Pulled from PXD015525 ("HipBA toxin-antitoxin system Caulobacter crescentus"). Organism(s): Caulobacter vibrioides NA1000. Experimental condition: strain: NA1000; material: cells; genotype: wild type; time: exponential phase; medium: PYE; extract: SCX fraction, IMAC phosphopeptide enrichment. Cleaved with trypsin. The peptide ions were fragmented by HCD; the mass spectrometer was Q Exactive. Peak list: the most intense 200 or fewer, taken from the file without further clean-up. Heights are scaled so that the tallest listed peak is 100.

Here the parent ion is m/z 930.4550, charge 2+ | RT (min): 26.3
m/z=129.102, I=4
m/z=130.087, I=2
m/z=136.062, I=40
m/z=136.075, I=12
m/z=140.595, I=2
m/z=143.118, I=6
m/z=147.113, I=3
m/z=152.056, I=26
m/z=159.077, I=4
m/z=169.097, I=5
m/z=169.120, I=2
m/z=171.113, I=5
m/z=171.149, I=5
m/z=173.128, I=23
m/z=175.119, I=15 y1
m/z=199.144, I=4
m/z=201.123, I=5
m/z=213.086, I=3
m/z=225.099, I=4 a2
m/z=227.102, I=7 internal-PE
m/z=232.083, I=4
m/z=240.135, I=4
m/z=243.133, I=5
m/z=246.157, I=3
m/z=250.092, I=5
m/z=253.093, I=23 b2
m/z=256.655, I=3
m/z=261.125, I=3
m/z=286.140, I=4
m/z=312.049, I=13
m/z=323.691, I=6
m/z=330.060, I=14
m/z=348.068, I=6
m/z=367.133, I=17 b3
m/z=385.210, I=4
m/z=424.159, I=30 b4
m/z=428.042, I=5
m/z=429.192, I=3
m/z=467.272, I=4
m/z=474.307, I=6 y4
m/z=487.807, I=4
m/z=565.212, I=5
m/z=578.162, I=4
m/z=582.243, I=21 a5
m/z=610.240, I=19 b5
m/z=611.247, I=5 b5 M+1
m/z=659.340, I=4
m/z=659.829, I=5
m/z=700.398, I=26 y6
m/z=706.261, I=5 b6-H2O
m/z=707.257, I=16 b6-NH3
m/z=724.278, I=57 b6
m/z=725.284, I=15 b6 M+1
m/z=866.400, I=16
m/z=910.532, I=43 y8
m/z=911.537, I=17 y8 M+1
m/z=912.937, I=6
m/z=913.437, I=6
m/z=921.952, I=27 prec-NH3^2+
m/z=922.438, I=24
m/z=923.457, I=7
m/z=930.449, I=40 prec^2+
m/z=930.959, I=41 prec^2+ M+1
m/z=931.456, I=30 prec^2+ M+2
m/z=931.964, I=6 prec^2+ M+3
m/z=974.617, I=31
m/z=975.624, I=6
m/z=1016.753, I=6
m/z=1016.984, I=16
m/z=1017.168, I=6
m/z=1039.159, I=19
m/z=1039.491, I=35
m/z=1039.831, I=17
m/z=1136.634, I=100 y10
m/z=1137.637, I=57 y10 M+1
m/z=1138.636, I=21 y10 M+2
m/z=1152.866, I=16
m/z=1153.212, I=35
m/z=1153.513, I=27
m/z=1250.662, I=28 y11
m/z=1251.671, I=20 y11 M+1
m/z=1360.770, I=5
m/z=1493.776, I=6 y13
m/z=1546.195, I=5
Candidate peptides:
1. (+27.99)-SHNGWNPEPLPESVLR | 0.85
2. another sequence or form | 0.15
PTMs: formylation on the N-terminus; Elemental formula: C82H122N24O26; Calculated monoisotopic mass: 1858.8962 Da; Precursor mass error: -0.4 ppm; Matched intensity: 56%; Source protein: Putative NADH dehydrogenase/NAD(P)H nitroreductase CCNA_00059 (CCNA_00059, B8GXF0); Organism: Caulobacter vibrioides